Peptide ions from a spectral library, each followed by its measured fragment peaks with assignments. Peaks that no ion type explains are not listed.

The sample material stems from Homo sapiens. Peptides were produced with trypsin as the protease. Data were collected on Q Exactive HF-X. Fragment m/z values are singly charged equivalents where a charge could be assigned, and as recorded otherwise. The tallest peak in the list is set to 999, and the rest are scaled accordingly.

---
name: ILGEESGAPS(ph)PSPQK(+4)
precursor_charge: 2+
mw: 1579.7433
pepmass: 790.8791
peak_mz: [226.118, 227.176, 284.197, 300.155, 316.115, 376.250, 429.198, 560.336, 668.321, 726.411, 824.385, 854.470, 941.500, 952.445, 1039.474, 1070.549, 1150.509, 1256.604, 1336.570, 1354.588]
height: [152, 533, 280, 234, 246, 398, 283, 643, 165, 999, 994, 402, 440, 396, 684, 260, 373, 929, 166, 646]
annotation: ["internal PQ", "b(2)", "b(3)", "internal LGE", "internal GEE", "y(3)", "internal LGEE", "y(5)", "b(7)-H2O", "y(7)-H3PO4", "y(7)", "y(9)-H3PO4", "y(10)-H3PO4", "y(9)", "y(10)", "y(11)-H3PO4", "y(11)-H2O", "y(13)-H3PO4", "y(13)-H2O", "y(13)"]
Match confidence: very likely

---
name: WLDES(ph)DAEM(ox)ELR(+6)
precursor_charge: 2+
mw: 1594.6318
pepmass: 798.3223
peak_mz: [272.177, 294.224, 300.172, 423.266, 570.305, 699.344, 706.382, 770.384, 885.404, 954.428, 1083.476, 1198.503, 1296.486, 1311.586]
height: [999, 208, 181, 99, 110, 130, 142, 198, 101, 206, 186, 915, 275, 188]
annotation: ["a(2)", "y(2)", "b(2)", "y(3)", "y(4)", "y(5)", "y(6)-CH4SO", "y(6)", "y(7)", "y(8)-H3PO4", "y(9)-H3PO4", "y(10)-H3PO4", "y(10)", "y(11)-H3PO4"]
Match confidence: near certain